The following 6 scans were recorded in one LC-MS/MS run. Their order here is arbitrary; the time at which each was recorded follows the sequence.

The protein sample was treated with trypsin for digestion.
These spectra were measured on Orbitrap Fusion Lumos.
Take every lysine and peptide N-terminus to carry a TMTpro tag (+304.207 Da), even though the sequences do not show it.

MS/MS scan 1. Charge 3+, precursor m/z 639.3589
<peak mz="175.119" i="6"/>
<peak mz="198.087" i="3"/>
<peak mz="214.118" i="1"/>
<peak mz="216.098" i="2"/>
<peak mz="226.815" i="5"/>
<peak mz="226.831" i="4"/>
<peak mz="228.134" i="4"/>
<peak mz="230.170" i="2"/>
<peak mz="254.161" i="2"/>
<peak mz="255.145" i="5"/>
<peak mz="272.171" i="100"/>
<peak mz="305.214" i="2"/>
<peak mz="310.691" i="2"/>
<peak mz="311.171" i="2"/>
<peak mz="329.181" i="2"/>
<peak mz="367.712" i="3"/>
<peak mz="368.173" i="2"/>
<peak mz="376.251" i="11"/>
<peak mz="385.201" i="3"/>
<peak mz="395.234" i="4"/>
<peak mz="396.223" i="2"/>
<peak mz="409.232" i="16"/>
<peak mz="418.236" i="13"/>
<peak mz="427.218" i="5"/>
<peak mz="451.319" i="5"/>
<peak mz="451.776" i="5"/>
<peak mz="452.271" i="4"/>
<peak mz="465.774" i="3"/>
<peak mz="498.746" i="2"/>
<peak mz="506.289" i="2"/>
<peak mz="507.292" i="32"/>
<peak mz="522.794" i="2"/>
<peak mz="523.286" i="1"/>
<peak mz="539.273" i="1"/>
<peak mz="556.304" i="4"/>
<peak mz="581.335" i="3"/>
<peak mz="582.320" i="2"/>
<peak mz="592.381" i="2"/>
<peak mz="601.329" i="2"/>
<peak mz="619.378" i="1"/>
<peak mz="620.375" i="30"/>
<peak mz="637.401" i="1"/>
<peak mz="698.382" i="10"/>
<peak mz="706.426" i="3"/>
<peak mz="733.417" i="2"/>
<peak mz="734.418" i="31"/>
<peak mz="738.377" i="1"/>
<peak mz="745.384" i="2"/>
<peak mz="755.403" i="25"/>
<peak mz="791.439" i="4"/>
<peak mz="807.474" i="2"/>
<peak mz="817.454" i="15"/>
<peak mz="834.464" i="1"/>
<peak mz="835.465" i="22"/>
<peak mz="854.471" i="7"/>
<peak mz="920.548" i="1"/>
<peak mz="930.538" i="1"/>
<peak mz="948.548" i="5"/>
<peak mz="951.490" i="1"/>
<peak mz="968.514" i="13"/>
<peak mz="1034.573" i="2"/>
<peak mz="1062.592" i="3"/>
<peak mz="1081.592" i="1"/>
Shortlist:
1. AMLNTLNVGPTLDPR 99%
Assignments:
- y1, 175.119
- y2, 272.171
- y5, 601.329
- y6, 698.382
- y7, 755.403
- y8, 854.471
- y9, 968.514
- y10, 1081.592
- b1, 376.251
- b2, 507.292
- b3, 620.375
- b4, 734.418
- b5, 835.465
- b6, 948.548
- b7, 1062.592
- y2-H2O, 254.161
- y2-NH3, 255.145
- y7-NH3, 738.377
- y9-NH3, 951.490
- b5-H2O, 817.454
- b6-H2O, 930.538
- a3, 592.381
- a4, 706.426
- a5, 807.474
- a6, 920.548
- int(NT-H2O), 198.087
- int(NV), 214.118
- int(NT), 216.098
- int(LN), 228.134
- int(LNT-H2O), 311.171
- int(LNT), 329.181
- int(PTLD), 427.218
- cleaved tag, 305.214
Recorded at 77.4 min

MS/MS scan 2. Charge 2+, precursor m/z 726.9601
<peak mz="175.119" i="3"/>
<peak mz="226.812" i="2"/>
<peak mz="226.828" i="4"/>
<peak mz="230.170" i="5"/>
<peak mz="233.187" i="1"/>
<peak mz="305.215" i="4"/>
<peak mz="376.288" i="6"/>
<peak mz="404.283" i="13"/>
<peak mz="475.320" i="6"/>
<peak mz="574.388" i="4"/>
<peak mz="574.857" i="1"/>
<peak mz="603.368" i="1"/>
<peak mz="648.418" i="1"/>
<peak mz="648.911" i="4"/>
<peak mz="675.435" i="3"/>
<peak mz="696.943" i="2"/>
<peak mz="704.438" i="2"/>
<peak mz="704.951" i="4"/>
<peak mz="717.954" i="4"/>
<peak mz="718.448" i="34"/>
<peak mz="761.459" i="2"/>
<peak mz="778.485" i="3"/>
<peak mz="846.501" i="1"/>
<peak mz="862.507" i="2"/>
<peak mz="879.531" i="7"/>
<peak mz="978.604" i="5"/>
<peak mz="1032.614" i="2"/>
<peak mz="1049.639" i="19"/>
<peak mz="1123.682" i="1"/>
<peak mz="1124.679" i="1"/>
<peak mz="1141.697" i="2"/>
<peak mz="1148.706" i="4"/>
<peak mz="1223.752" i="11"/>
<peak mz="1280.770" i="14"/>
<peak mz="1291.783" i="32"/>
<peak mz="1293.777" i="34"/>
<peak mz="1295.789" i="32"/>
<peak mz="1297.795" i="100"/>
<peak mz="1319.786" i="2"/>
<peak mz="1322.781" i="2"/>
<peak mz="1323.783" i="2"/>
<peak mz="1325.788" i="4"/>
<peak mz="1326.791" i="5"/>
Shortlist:
1. VAVTGNKR 99%
Assignments:
- y1, 175.119
- y4, 778.485
- y5, 879.531
- y6, 978.604
- y7, 1049.639
- b1, 404.283
- b2, 475.320
- b3, 574.388
- b4, 675.435
- b6, 846.501
- y3-NH3, 704.438
- y4-NH3, 761.459
- y5-NH3, 862.507
- y7-NH3, 1032.614
- a1, 376.288
- p-H2O++, 717.954
- p-NH3++, 718.448
- cleaved tag, 305.215
Recorded at 38.6 min

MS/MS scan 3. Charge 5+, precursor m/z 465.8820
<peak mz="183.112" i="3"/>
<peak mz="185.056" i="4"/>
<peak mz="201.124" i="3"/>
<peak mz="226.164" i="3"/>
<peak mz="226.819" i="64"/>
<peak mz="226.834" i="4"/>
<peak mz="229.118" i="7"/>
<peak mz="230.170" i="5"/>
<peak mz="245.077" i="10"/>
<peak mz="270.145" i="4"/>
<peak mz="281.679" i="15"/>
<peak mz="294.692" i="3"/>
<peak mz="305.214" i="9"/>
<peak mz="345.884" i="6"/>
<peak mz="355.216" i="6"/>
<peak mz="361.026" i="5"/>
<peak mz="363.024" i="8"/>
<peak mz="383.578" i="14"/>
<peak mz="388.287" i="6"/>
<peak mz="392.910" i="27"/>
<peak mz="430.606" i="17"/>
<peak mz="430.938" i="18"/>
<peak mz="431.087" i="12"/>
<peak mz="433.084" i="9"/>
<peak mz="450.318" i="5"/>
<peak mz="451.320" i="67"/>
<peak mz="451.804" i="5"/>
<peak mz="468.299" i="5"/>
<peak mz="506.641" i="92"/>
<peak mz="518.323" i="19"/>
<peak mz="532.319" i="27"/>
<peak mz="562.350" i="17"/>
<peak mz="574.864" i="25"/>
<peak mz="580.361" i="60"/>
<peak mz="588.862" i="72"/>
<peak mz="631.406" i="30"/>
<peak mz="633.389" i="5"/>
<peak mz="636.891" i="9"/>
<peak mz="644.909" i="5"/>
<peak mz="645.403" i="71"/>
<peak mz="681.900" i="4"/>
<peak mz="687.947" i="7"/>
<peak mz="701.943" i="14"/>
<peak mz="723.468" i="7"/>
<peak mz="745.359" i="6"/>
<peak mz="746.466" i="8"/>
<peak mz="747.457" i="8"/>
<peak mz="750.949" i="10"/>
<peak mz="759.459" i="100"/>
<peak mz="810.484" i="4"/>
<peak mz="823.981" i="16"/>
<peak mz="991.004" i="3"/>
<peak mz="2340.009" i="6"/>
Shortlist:
1. RRPYSVILLDEVEK 99%
Assignments:
- y1, 451.320
- y1++, 226.164
- y2, 580.361
- b6++, 532.319
- b6+++, 355.216
- b7++, 588.862
- b7+++, 392.910
- b8++, 645.403
- b8+++, 430.606
- b9++, 701.943
- b9+++, 468.299
- b10++, 759.459
- b10+++, 506.641
- b11++, 823.981
- y2-H2O, 562.350
- y2-H2O++, 281.679
- b8-NH3++, 636.891
- b10-NH3++, 750.949
- int(LD-CO), 201.124
- int(LD), 229.118
- int(DE), 245.077
- cleaved tag, 305.214
- b8+++ 13C, 430.938
Recorded at 69.8 min

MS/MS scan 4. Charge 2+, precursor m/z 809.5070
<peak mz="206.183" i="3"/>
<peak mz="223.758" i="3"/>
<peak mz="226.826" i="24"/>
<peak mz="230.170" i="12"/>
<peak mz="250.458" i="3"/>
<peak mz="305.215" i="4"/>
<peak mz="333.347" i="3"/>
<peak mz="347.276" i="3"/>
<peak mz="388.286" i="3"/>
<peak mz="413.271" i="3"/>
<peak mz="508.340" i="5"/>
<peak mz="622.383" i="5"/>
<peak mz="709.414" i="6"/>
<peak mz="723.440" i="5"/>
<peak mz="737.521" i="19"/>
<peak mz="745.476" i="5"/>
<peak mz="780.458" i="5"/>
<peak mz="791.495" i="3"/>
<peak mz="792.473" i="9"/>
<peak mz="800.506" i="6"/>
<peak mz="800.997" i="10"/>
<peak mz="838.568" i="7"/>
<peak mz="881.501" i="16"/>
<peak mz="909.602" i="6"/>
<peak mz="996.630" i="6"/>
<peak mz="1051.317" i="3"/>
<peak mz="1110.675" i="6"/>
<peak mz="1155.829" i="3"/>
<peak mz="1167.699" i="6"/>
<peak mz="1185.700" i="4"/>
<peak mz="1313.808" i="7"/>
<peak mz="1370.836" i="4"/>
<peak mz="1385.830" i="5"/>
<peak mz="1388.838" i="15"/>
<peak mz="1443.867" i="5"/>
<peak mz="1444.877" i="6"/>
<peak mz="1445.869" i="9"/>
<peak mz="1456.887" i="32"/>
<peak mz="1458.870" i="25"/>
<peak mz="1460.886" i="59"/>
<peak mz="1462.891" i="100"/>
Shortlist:
1. KTASNGK 99%
Assignments:
- y2, 508.340
- y3, 622.383
- y4, 709.414
- y5, 780.458
- y6, 881.501
- b1, 737.521
- b2, 838.568
- b3, 909.602
- b4, 996.630
- b5, 1110.675
- b6, 1167.699
- p-H2O++, 800.506
- p-NH3++, 800.997
- cleaved tag, 305.215
Recorded at 32.9 min

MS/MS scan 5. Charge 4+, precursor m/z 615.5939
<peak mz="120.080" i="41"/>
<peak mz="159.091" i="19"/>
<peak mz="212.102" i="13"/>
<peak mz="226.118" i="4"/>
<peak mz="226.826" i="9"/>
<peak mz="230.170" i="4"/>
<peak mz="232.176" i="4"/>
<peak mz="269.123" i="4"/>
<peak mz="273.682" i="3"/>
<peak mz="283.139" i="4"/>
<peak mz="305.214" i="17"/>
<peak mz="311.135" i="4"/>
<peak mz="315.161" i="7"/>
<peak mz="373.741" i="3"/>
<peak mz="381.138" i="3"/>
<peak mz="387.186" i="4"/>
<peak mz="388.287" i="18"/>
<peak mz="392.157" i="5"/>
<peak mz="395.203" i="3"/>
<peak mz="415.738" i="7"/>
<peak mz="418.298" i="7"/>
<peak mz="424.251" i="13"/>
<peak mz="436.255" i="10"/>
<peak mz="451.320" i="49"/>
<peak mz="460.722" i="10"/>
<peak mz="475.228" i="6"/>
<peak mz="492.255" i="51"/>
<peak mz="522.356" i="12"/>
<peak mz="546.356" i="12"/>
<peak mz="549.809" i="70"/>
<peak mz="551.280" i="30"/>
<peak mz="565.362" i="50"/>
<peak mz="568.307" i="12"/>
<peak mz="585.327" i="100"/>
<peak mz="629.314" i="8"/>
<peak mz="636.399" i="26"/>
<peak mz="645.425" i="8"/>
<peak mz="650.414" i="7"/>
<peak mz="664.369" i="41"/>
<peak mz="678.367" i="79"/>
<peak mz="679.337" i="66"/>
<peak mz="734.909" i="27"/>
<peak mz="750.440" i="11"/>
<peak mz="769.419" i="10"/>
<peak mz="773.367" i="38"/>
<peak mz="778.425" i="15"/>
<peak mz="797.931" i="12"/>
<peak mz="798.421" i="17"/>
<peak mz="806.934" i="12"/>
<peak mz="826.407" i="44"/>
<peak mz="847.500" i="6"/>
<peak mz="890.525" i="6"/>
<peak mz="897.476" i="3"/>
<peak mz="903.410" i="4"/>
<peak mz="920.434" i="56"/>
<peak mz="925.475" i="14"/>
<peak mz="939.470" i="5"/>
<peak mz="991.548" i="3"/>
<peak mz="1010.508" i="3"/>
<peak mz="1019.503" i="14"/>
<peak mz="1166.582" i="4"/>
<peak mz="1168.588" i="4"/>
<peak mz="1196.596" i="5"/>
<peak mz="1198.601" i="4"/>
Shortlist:
1. DKMDAWLSGPNANK 99%
Assignments:
- y1, 451.320
- y2, 565.362
- y3, 636.399
- y4, 750.440
- y5, 847.500
- y5++, 424.251
- y7, 991.548
- b4++, 549.809
- b5++, 585.327
- b6++, 678.367
- b7++, 734.909
- b8++, 778.425
- b9++, 806.934
- y5-NH3++, 415.738
- b8-H2O++, 769.419
- b9-H2O++, 797.931
- b9-NH3++, 798.421
- int(PN), 212.102
- int(GPN), 269.123
- int(PNA), 283.139
- immonium W, 159.091
- cleaved tag, 305.214
Probably mixed in: MDQFVFGSHPYGR, charge 3, m/z 615.64; its peaks: y3 395.203, y4 492.255, b2 551.280, y5 629.314, b3 679.337, y7 773.367, b4 826.407, y8 920.434, b5 925.475, y9 1019.503
Recorded at 68.8 min

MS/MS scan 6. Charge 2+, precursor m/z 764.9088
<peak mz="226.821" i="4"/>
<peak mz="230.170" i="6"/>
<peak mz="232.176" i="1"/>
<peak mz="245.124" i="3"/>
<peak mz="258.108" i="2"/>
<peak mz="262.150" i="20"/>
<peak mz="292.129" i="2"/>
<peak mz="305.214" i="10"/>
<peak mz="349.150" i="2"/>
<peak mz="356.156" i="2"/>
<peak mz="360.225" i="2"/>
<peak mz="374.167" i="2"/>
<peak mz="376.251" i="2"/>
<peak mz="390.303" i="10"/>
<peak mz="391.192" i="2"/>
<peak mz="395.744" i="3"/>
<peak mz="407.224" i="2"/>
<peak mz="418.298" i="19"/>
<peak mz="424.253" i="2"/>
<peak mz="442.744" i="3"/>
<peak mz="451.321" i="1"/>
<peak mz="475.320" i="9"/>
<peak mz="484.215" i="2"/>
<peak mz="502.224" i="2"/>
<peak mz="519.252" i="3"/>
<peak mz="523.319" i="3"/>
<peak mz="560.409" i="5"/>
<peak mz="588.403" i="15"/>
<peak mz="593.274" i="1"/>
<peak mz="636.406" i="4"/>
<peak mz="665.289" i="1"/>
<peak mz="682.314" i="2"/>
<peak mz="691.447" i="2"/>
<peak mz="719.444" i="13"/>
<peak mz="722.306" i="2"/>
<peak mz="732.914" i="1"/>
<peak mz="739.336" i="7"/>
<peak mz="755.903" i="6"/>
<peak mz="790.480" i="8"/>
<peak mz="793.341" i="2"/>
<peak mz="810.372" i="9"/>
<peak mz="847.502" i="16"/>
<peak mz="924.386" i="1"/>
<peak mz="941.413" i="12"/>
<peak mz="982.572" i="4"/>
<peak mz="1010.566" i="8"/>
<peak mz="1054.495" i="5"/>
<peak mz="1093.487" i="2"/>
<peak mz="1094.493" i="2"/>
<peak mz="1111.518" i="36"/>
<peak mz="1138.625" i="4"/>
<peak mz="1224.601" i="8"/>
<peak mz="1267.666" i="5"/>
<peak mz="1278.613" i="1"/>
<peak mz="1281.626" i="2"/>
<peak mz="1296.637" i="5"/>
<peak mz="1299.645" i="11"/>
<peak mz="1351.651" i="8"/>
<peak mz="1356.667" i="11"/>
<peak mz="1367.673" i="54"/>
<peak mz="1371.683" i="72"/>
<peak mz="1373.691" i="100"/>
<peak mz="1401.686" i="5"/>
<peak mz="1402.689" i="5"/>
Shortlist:
1. LGLMAGYQESR 99%
Assignments:
- y2, 262.150
- y3, 391.192
- y4, 519.252
- y5, 682.314
- y6, 739.336
- y7, 810.372
- y8, 941.413
- y9, 1054.495
- y10, 1111.518
- b1, 418.298
- b2, 475.320
- b3, 588.403
- b4, 719.444
- b5, 790.480
- b6, 847.502
- b7, 1010.566
- b8, 1138.625
- b9, 1267.666
- y2-NH3, 245.124
- y3-NH3, 374.167
- y4-NH3, 502.224
- y5-NH3, 665.289
- y6-NH3, 722.306
- y7-NH3, 793.341
- y8-NH3, 924.386
- y10-NH3, 1094.493
- a1, 390.303
- a3, 560.409
- a4, 691.447
- a7, 982.572
- p-H2O++, 755.903
- int(QE), 258.108
- int(YQ), 292.129
- int(GYQ), 349.150
- cleaved tag, 305.214
Recorded at 66.4 min